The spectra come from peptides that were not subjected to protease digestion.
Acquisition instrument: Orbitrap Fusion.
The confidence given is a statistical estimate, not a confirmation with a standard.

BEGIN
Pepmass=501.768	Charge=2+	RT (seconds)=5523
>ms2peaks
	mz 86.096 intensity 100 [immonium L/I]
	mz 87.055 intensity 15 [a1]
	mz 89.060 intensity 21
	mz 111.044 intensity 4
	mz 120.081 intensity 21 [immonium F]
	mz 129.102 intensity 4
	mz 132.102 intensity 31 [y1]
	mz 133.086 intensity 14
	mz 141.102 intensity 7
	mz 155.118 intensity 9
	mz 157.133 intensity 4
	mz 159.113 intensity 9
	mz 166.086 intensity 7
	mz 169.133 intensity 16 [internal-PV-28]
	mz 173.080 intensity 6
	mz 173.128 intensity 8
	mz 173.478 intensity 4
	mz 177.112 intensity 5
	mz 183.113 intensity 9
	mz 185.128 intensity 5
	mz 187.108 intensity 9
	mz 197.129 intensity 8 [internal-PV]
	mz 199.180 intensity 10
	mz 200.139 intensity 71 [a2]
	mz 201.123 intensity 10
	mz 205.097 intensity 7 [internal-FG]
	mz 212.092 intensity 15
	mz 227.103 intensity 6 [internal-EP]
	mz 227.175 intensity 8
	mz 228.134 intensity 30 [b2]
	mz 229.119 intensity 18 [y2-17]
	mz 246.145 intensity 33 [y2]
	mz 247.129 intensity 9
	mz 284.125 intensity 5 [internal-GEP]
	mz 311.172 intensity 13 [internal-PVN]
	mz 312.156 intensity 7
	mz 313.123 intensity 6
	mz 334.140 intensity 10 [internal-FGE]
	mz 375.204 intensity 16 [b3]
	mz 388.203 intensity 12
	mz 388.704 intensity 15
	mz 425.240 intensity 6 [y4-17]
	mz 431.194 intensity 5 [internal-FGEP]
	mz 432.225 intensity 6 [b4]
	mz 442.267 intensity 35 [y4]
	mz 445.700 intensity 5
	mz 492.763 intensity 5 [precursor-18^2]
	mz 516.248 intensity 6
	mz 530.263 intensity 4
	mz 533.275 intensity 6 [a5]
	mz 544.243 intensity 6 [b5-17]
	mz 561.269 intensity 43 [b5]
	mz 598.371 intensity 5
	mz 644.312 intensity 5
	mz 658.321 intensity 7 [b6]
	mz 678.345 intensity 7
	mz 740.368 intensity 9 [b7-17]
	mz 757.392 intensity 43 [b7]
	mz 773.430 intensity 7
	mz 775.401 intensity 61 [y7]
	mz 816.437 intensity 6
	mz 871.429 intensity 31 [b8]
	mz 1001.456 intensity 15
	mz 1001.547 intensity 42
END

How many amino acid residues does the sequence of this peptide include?
9 residues.

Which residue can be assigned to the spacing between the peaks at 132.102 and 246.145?
Difference 114.043, in line with asparagine (N) (residue mass 114.043).

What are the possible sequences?
1) NIFGEPVNL (firm, 99%)

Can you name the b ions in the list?
b2, b3, b4, b5, b6, b7 and b8.